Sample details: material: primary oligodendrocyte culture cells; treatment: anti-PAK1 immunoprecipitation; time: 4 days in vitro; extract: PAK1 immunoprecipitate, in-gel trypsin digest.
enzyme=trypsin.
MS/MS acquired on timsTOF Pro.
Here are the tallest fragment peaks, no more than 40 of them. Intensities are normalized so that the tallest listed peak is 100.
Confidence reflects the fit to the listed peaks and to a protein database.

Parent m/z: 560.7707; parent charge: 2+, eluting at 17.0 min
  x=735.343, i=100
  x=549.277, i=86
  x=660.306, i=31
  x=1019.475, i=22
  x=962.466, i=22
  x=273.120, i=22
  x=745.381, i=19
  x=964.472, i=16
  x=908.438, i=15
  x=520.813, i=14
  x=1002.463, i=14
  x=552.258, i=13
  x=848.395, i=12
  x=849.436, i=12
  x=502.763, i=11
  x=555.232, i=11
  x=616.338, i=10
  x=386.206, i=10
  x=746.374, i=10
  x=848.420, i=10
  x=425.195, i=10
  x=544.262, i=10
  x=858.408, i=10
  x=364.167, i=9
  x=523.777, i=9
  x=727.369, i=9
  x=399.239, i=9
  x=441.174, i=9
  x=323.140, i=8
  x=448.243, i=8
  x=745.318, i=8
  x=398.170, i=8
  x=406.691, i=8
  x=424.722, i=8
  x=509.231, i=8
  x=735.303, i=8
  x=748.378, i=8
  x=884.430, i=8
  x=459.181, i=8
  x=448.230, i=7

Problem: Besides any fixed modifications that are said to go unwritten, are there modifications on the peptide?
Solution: Yes, it has carbamidomethylation on E5 and carbamidomethylation on C7.

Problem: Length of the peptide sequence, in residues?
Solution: Its length is 9 residues.

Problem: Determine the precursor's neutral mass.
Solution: 1119.527 Da, from (m/z − 1.00728) × 2.

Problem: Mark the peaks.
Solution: 448.230: y3+, 549.277: y4+, 735.343: y5+, 848.420: y6+, 424.722: y6++, 962.466: y7+, 1019.475: y8+, 273.120: b3+, 386.206: b4+, 1002.463: y8-NH3+, 555.232: b5-NH3+, 552.258: p-NH3++

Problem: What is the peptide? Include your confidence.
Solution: TGNLE[Carbamidomethyl]TC[Carbamidomethyl]LR 90%

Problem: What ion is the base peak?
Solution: mz=735.343; ion=y5+; description=the last 5 residues (ETCLR), charge 1+

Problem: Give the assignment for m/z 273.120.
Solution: The ion b3+ accounts for m/z 273.120: the first 3 residues (TGN), charge 1+.

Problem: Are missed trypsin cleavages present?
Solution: Zero missed sites.